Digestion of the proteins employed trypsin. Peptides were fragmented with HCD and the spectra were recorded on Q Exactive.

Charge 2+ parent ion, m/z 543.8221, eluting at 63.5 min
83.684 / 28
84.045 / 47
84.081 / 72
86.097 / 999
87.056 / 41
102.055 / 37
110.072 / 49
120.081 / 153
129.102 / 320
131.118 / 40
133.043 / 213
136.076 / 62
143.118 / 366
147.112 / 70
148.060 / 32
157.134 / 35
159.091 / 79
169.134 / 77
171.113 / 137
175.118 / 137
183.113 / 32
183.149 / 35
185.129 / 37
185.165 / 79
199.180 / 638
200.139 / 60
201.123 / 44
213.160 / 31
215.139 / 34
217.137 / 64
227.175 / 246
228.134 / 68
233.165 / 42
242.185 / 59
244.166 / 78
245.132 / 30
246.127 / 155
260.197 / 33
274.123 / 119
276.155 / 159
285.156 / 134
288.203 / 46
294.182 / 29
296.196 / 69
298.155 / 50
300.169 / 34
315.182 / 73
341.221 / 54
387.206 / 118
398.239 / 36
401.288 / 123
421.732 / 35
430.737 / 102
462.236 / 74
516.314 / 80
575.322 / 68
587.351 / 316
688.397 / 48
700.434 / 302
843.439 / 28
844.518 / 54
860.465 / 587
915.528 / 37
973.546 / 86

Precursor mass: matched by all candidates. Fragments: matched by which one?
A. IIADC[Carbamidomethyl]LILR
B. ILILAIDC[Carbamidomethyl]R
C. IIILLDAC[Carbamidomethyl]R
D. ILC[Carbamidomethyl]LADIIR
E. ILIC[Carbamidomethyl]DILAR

D
The b and y ions that match come to 7 for A, 5 for B, 5 for C, 12 for D and 7 for E.

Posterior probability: 0.99
Matched peaks:
m/z 86.10: immonium L/I
m/z 133.04: immonium C(cam)
m/z 157.13: internal-LA-28
m/z 175.12: y1
m/z 185.13: internal-LA
m/z 199.18: a2
m/z 227.18: b2
m/z 246.13: internal-LC[Carbamidomethyl]-28
m/z 274.12: internal-LC[Carbamidomethyl]
m/z 288.20: y2
m/z 294.18: y5^2+
m/z 387.21: b3
m/z 401.29: y3
m/z 421.73: y7-18^2+
m/z 430.74: y7^2+
m/z 516.31: y4
m/z 587.35: y5
m/z 700.43: y6
m/z 843.44: y7-17
m/z 860.47: y7
m/z 973.55: y8